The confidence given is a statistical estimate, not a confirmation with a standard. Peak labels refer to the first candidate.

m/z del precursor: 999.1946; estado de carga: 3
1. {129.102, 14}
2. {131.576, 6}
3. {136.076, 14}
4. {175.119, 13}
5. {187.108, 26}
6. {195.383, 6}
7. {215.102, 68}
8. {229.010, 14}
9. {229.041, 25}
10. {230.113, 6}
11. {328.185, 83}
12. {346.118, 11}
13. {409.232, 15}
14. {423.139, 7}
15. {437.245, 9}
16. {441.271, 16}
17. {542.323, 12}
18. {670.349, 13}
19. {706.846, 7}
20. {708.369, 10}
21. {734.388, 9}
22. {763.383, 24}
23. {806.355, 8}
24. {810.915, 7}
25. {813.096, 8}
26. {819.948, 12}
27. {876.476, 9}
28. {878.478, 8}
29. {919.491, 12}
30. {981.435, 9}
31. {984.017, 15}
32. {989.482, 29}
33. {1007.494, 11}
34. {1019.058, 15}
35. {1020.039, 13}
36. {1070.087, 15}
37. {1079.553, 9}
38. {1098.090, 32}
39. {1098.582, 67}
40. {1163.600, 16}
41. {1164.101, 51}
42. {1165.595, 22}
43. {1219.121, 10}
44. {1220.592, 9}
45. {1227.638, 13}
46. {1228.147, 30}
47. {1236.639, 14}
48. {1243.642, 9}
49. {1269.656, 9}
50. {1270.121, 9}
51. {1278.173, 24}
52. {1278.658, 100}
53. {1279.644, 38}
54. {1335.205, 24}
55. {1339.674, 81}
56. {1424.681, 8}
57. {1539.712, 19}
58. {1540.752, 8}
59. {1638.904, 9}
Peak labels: 175.119 = y1 +R | 409.232 = y3 +PH | 763.383 = y7 | 989.482 = y9 +PE | 1339.674 = y13 | 670.349 = y13^2 | 734.388 = y14^2 +K | 919.491 = y18^2 | 1019.058 = y20^2 +AQ | 1098.090 = y22^2 +GT | 1163.600 = y23^2 +M | 1227.638 = y24^2 +Q | 1278.173 = y25^2 +T | 215.102 = b2 +DV | 328.185 = b3 +L | 441.271 = b4 +I | 542.323 = b5 +T | 810.915 = y16-17^2 | 1219.121 = y24-17^2 | 1269.656 = y25-17^2 | 1638.904 = b16-18 | 819.948 = b16-18^2 | 187.108 = a2 | 230.113 = internal TQ | 1098.582 = y22^2 13C | 1228.147 = y24^2 13C
Sequences that fit:
  DVLITQMGTAQSIGLKPGPVPEPGAEPHR, probability 99%
Monoisotopic mass: 2994.5597 Da
Explained intensity: 55%
Backbone bonds with an ion: 14 of 28
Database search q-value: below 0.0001
Protein match: Protein bassoon (BSN, Q9UPA5)
Species: Homo sapiens
Neutral mass: 2994.562 Da

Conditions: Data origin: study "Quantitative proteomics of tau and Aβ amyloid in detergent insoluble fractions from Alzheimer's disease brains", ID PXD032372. Sample source (organism): Homo sapiens. Experimental condition: material: frontal cortex; clinical group: Alzheimer's disease. Peptides were generated by digestion with trypsin. Tandem mass spectra were obtained on Orbitrap Eclipse by means of HCD fragmentation.